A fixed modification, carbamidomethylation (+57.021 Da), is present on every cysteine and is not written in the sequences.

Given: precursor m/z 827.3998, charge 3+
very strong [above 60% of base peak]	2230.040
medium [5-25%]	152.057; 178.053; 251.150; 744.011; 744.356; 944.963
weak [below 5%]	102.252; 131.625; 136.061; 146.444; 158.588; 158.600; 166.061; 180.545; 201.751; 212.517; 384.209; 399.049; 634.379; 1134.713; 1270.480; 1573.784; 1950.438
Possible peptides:
- LHPEDAESQPLTDDRCSVAALR (tentative)
Precursor neutral mass: 2479.178 Da
Fragment assignments: 251.150 (b2); 944.963 (y17++); 2230.040 (y20)

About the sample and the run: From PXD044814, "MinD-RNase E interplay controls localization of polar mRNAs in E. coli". Organism(s): Escherichia coli. The sample: strain: chi1488 (minicell-producing); material: minicells (cell poles); extract: anti-GFP pull-down of MS2-GFP-bound RNA, on-bead tryptic digest. The digesting enzyme was trypsin. Note that the instrument was Q Exactive Plus. Processing: isotope clusters collapsed and converted to charge 1; other peaks left as measured.